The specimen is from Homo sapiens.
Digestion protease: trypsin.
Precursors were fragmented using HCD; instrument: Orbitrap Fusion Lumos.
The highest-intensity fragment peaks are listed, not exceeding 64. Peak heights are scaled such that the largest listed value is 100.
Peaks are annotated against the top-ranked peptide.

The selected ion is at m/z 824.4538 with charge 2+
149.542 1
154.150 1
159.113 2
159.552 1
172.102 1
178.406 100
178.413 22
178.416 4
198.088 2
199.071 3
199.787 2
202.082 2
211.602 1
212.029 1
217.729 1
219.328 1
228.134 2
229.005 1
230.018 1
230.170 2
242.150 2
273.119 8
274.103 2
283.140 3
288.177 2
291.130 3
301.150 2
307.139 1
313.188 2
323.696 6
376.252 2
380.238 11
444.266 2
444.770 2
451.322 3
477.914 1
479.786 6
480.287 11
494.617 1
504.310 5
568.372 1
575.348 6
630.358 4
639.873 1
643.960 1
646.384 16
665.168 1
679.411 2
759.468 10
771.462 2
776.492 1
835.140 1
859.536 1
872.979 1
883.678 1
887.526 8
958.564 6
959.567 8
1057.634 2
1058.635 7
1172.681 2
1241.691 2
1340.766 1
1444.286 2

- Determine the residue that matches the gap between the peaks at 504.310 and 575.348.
  Peak-to-peak difference 71.038; matches alanine (A), residue mass 71.037.

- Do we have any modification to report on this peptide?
  Yes, as follows: a TMTpro tag on the N-terminus.

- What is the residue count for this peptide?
  Its length is 14 residues.

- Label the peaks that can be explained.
  291.13 is y3 +QSG, 376.25 is b1 +[+304.2071]-A, 504.31 is b2 +Q, 575.35 is b3 +A, 646.38 is b4 +A, 759.47 is b5 +L, 887.53 is b6 +Q, 958.56 is b7 +A, 1057.63 is b8 +V, 273.12 is y3-H2O, 274.10 is y3-NH3, 1241.69 is b10-NH3, 859.54 is a6, 283.14 is int VNS-H2O, 301.15 is int VNS, 313.19 is int ALQ

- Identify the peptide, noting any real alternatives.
  [+304.2071]-AQAALQAVNSVQSG - 99%

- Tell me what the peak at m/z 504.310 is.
  Ion: b2. m/z: 504.310. Corresponds to the first 2 residues (AQ), charge 1+.

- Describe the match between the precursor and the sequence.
  m/z calculated: 824.4529. Resulting error: +1.1 ppm.

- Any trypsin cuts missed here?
  There are none.

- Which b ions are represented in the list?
  b1, b2, b3, b4, b5, b6, b7 and b8.